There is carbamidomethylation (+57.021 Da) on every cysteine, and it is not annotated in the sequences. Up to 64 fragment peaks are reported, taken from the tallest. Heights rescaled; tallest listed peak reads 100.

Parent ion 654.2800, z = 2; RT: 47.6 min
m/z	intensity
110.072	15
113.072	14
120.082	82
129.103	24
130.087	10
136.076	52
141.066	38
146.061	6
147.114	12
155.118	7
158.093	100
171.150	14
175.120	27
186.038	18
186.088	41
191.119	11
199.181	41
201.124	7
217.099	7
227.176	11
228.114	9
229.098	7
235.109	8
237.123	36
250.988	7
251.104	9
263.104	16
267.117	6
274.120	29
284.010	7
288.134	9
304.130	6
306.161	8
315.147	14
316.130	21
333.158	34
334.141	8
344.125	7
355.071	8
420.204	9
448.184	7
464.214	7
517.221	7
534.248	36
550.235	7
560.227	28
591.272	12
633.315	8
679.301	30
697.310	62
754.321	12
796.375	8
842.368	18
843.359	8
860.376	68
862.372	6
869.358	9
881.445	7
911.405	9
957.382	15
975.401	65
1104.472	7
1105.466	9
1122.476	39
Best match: NAFDYFNNM[Oxidation]R [0.99]
Elemental formula: C57H78N16O18S; Calculated mass: 1306.5401 Da; Precursor error: +4.1 ppm; Explained intensity: 56%; Protein match: WD repeat-containing protein 44 (WDR44, Q5JSH3); Residues: 542-551; Organism: Homo sapiens; Precursor neutral mass: 1306.545 Da; Order not shown by the fragments: N1-A2, N7-M9
Assignments: y1 = 175.12; y4 = 550.24; y5 = 697.31; y6 = 860.38; y7 = 975.40; y8 = 1122.48; b2 = 186.09; b3 = 333.16; b4 = 448.18; y5-CH4SO = 633.32; y6-CH4SO = 796.38; y6-NH3 = 843.36; y7-CH4SO = 911.41; y7-H2O = 957.38; y8-H2O = 1104.47; b3-H2O = 315.15; b3-NH3 = 316.13; a2 = 158.09; int FD-CO = 235.11; int FD = 263.10; int AFD = 334.14; Imm-F = 120.08; Imm-Y = 136.08; y8-H2O+i = 1105.47

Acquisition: The biological material was derived from Homo sapiens. Peptides were produced with trypsin as the protease. Spectra were acquired by HCD fragmentation.